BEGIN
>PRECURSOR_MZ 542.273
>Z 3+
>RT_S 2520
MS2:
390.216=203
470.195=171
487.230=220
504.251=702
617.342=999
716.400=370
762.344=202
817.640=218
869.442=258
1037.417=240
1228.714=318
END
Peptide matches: {"QLFEFDEVLNSQR": "highly likely, 90%"}
Theoretical neutral mass: 1623.7893 Da; Share of listed intensity explained: 69%; Bonds covered: 4 of 12; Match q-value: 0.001; Neutral mass: 1623.797 Da; Residues the ladder does not order: Q1-E7, S11-R13
Annotated peaks: y5 at 617.34, y4 at 504.25, y6 at 716.40, y4-NH3 at 487.23, y3 at 390.22, b6-H2O at 762.34

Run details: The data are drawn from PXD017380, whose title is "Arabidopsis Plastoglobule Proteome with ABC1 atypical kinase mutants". Sample source (organism): Arabidopsis thaliana. Sample conditions: strain: Col-0; time: 2.5 weeks growth; medium: soil, 16 hour photoperiod. The digestion used trypsin. MS instrument: Q Exactive.